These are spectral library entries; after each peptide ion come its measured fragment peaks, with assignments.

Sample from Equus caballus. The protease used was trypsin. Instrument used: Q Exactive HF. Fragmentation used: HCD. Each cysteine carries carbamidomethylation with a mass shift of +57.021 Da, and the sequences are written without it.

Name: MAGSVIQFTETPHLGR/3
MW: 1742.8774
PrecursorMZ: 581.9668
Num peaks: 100
159.092 8
169.097 7
173.128 38
175.090 46 a2
175.119 5 y1
183.149 18
185.165 41
201.123 16
203.084 26 b2
211.144 10
213.160 14
216.099 5 AGS internal
223.155 5
225.124 6
226.119 21 GSV-H2O internal
227.049 20
228.169 43
232.140 12 y2
234.091 26
241.643 6 y4^2+
242.149 20
244.129 9 GSV internal
248.141 6
258.145 9
260.107 9 b3
262.085 66
263.139 5
269.159 6
276.159 8
283.144 8
287.172 7
290.171 6 y5^2+
296.107 9
297.156 8
311.137 6
315.169 8 AGSV internal
316.165 12
324.102 7
329.126 11 b4-H2O
334.141 15
345.226 5 y3
347.140 6 b4
365.218 5
418.213 5
423.223 21
425.149 14
428.197 7 b5-H2O
437.747 6
438.250 7
445.210 14
471.173 5
482.272 5
494.260 13
522.239 8
529.277 10 y9^2+
541.280 5 b6-H2O
573.299 7
579.338 39 y5
584.301 17 y10-H2O^2+
584.790 27 y10-NH3^2+
591.315 100
593.305 12 y10^2+
595.308 5
632.327 5
649.847 7 y11^2+
650.352 11
665.349 7
680.384 23 y6
681.378 5
696.342 10
708.394 11
710.354 5
710.856 6
720.366 5
738.379 56
740.393 6
756.355 7
760.366 5
777.441 5
778.434 6
791.435 5
809.430 22 y7
837.434 6
843.411 8
860.427 5
874.477 5
875.489 13
901.446 82
910.472 42 y8
934.462 7
951.474 40
962.524 25
963.516 9
1050.547 7
1057.544 52 y9
1061.496 5
1062.499 6
1168.572 9 y10-NH3
1185.595 25 y10
1298.699 7 y11
Estimated confidence: very high

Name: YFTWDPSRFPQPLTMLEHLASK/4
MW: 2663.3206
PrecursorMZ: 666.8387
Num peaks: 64
183.150 5
187.088 5
211.142 4
225.042 5
228.125 5
228.168 100
228.194 19
234.144 6 y2
239.092 4
260.140 18
272.071 5
278.422 4
283.144 48 a2
285.085 4
288.133 10
289.154 16
294.181 5
305.182 6 y3
311.139 16 b2
341.019 12
355.071 14
359.028 38
368.695 4
388.221 8
389.231 7
401.114 12
403.163 11 TWD internal
412.188 7 b3
418.268 6 y4
429.090 24
436.231 9
464.740 5
500.179 7
502.280 7
555.326 7 y5
565.815 6
620.339 16 y11^2+
651.685 7
684.368 9 y6
685.380 7
703.352 14
704.346 6
713.371 18 PSRFPQ internal
768.427 5
771.363 8
797.447 9 y7
810.404 5
816.436 12
828.412 13
870.451 12
871.455 13
881.473 6
927.472 24
928.483 30 y8
971.473 5
972.505 6
976.517 25 y17^2+
982.477 5 b16-NH3^2+
1011.526 5 y9-H2O
1029.540 25 y9
1034.043 9 y18^2+
1035.060 5
1239.680 10 y11
1522.613 4
Estimated confidence: very high

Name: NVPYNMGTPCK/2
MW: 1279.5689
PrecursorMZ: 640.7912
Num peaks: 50
136.076 10 imm. Y
141.102 8
146.835 3
147.112 7 y1
169.097 9
173.091 4
175.119 7
178.135 4
186.123 100 a2
214.119 15 b2
223.156 4
228.145 12
228.176 80
233.128 24 PY-CO internal
240.816 4
251.151 5
258.090 7 PC internal
261.123 14 PY internal
262.086 4
307.145 4 y2
335.168 5
375.168 17 PYN internal
377.526 4
386.186 4 y3-H2O
404.197 36 y3
487.227 4
505.246 5 y4
525.717 4 y9-NH3^2+
534.235 34 y9^2+
550.260 5
562.269 11 y5
587.300 5
613.282 10
633.352 6
646.267 6
647.257 5
661.295 5
664.276 4 PYNMGT internal
693.302 9 y6
746.443 9
789.368 4
807.348 31 y7
909.502 6
970.413 15 y8
1037.571 7
1038.545 4
1049.453 7 y9-H2O
1067.465 68 y9
1108.595 4
1199.084 4
Estimated confidence: very high

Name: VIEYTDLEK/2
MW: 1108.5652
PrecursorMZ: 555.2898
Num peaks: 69
120.081 3
129.103 7 y1-H2O
130.087 3 y1-NH3
133.043 7
134.137 2
136.076 22 imm. Y
147.113 10 y1
157.133 3
158.094 3
167.080 3
175.119 8
178.135 4
184.108 3
185.131 4
185.165 100 a2
200.139 3
212.103 17
213.160 33 b2
215.140 7 IE-CO internal
217.083 2 TD internal
228.133 4
228.151 11
228.183 20
235.109 3
243.135 6 IE internal
247.109 3 YT-H2O internal
258.144 5 y2-H2O
262.087 2
265.119 4 YT internal
276.156 8 y2
315.109 3
321.157 2
325.189 4
333.124 3
342.204 5 b3
350.150 3
362.133 2
376.151 3
389.240 11 y3
443.211 3
446.210 3
455.203 2
459.205 3
473.171 3
491.177 6
504.265 8 y4
505.280 8
509.187 6 EYTD internal
513.350 22
585.300 5
585.791 3
594.278 3
605.319 15 y5
607.309 3
622.269 6
628.377 3
635.815 5
671.345 5
727.889 4
734.117 2
751.326 4
765.436 5
768.379 26 y6
776.903 3
785.402 3
879.409 17 y7-H2O
897.421 78 y7
1009.559 12
1010.510 18 y8
Estimated confidence: very high